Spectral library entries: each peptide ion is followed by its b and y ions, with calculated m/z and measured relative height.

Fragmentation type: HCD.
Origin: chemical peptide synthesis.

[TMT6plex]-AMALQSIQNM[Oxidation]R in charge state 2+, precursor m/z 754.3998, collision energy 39
(301.2073,10000) [b1],
(503.2849,8398) [b3],
(616.3690,7798) [b4],
(831.4596,7500) [b6],
(744.4276,7002) [b5],
(432.2478,6802) [b2],
(175.1190,5601) [y1],
(944.5436,2700) [b7],
(1072.6022,2100) [b8],
(1186.6451,900) [b9],
(892.4305,800) [y7],
(436.1973,600) [y3],
(1207.5922,500) [y10]

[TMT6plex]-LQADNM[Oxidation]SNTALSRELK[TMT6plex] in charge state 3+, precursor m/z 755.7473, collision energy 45
(343.2543,10000) [b1],
(657.3769,9502) [b4],
(471.3128,8198) [b2],
(376.2757,6899) [y1],
(771.4199,5298) [b5],
(489.3598,4500) [y2],
(618.4024,3501) [y3],
(542.3500,2800) [b3],
(630.8773,2100) [y9++],
(523.3320,1801) [y7++],
(674.3933,1500) [y10++],
(387.7554,900) [y4++],
(974.6196,700) [y6],
(1045.6567,700) [y7],
(861.5355,600) [y5],
(431.2714,500) [y5++],
(1146.7043,500) [y8],
(1260.7473,500) [y9],
(1347.7793,500) [y10],
(1889.9589,400) [b15],
(573.8558,300) [y8++],
(1005.4872,200) [b7],
(487.8134,100) [y6++]

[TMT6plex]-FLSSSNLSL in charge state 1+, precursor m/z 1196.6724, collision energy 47
(377.2386,10000) [b1],
(490.3227,2700) [b2],
(577.3547,1700) [b3],
(664.3867,500) [b4],
(751.4188,200) [b5],
(219.1339,100) [y2]

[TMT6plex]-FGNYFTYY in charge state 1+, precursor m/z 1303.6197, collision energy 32
(711.3663,10000) [b4],
(858.4348,9199) [b5],
(548.3030,8701) [b3],
(959.4824,6699) [b6],
(1122.5458,3000) [b7],
(377.2386,2700) [b1],
(434.2601,2000) [b2],
(345.1445,300) [y2]

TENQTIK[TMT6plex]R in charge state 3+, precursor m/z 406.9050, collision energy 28
(494.8087,10000) [y6++],
(559.3300,3401) [y7++],
(437.7872,1000) [y5++],
(231.0975,800) [b2],
(373.7579,600) [y4++],
(175.1190,300) [y1],
(323.2341,300) [y3++],
(266.6920,200) [y2++]

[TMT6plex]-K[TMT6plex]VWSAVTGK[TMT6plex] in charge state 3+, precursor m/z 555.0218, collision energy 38
(534.3448,10000) [y3],
(515.8261,9502) [b5++],
(480.3076,7202) [b4++],
(433.2972,5200) [y2],
(565.3604,4900) [b6++],
(436.7916,4199) [b3++],
(343.7519,3799) [b2++],
(791.4824,3701) [y6],
(633.4133,3201) [y4],
(294.2177,3101) [b1++],
(704.4504,2100) [y5],
(615.8842,2000) [b7++],
(376.2757,1899) [y1],
(977.5618,1801) [y7],
(587.4281,1700) [b1],
(1076.6301,1000) [y8],
(1030.6450,700) [b5],
(686.4965,600) [b2],
(959.6078,500) [b4],
(1129.7134,500) [b6],
(644.3949,400) [b8++],
(872.5758,400) [b3]

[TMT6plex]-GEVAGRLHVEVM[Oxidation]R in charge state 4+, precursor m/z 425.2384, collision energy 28
(525.3063,10000) [b8++],
(416.2343,2908) [b2],
(421.2228,1744) [y3],
(426.5770,1744) [b10+++],
(550.2654,1511) [y4],
(350.5400,1279) [b8+++],
(456.7769,1047) [b7++],
(515.3027,1047) [b3],
(400.2348,930) [b6++],
(592.3218,930) [y10++],
(556.8033,698) [y9++],
(325.1705,465) [y5++],
(574.8405,465) [b9++],
(175.1190,349) [y1],
(383.5628,349) [b9+++],
(428.2398,349) [y11+++],
(639.3618,349) [b10++],
(287.1917,233) [b1],
(322.1544,233) [y2],
(395.2170,233) [y10+++],
(649.3338,233) [y5],
(459.5998,116) [b11+++],
(586.3398,116) [b4]

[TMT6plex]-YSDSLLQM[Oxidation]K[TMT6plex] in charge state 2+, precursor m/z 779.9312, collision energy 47
(595.2925,10000) [b3],
(682.3245,6001) [b4],
(393.2336,4600) [b1],
(376.2757,4099) [y1],
(795.4086,3201) [b5],
(480.2656,1700) [b2],
(908.4927,1300) [b6],
(523.3112,1100) [y2],
(1036.5513,300) [b7]

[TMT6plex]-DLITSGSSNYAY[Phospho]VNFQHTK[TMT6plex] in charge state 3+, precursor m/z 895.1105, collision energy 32
(477.3234,10000) [y2],
(614.3823,9800) [y3],
(571.3653,6699) [b3],
(376.2757,6099) [y1],
(1003.5522,5801) [y6],
(1104.5735,5098) [b9],
(742.4409,4299) [y4],
(672.4130,3999) [b4],
(307.6948,3799) [y3++],
(458.2812,3301) [b2],
(1102.6206,3301) [y7],
(445.2583,3000) [y5++],
(502.2798,3000) [y6++],
(551.8140,2800) [y7++],
(345.1971,2700) [b1],
(903.4985,2600) [b7],
(1267.6367,2500) [b10],
(759.4450,2300) [b5],
(1338.6738,2100) [b11],
(990.5305,2000) [b8],
(816.4664,1899) [b6],
(673.3288,1700) [y8++],
(708.8474,1600) [y9++],
(1345.6503,1500) [y8],
(790.3790,1400) [y10++],
(1581.7035,1300) [b12],
(371.7241,1000) [y4++],
(1056.9832,800) [y16++],
(847.4005,700) [y11++],
(1416.6874,700) [y9],
(1680.7720,700) [b13],
(962.9432,500) [y14++],
(1006.4592,500) [y15++],
(1794.8148,500) [b14]